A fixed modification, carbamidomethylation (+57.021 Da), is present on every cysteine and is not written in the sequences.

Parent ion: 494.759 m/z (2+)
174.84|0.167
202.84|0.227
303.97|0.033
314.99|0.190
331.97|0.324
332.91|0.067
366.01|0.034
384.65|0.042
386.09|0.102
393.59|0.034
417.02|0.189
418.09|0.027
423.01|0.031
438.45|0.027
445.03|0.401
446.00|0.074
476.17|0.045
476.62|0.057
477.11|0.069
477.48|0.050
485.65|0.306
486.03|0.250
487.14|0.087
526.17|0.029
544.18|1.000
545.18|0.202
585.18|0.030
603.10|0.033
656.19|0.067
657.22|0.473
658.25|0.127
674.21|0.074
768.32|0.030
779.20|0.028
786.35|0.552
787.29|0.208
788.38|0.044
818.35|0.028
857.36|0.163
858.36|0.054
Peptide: MAEIGTAPAK
Assignment confidence: 0.99
Elemental formula: C42H73N11O14S
Calculated monoisotopic mass: 987.5059 Da
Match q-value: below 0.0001
Fragment assignments:
174.84 → a_2
202.84 → b_2
303.97 → a_3
314.99 → y_3
331.97 → b_3
386.09 → y_4
393.59 → y_8^2+
417.02 → a_4
445.03 → b_4
446.00 → b_4 iso1
485.65 → prec-H2O^2+
487.14 → y_5
526.17 → y_6-H2O
544.18 → y_6
545.18 → y_6 iso1
585.18 → b_6-H2O
603.10 → b_6
656.19 → b_7-H2O
657.22 → y_7
658.25 → y_7 iso1
674.21 → b_7
768.32 → y_8-H2O
786.35 → y_8
787.29 → y_8 iso1
857.36 → y_9
858.36 → y_9 iso1

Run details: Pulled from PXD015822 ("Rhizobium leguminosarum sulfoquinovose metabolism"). Species sampled: Rhizobium cf. leguminosarum. The study examines how Rhizobium leguminosarum metabolises sulfoquinovose by comparing whole-cell proteomes of cultures grown with and without sulfoquinovose. Five biological replicates per growth condition were analysed by label-free quantification. Conditions of this sample: material: whole cell lysate; treatment: sulfoquinovose. Enzyme: trypsin. Instrument = LTQ Orbitrap Elite; fragmentation = CID. Expect fragment mass errors of up to 0.5 m/z.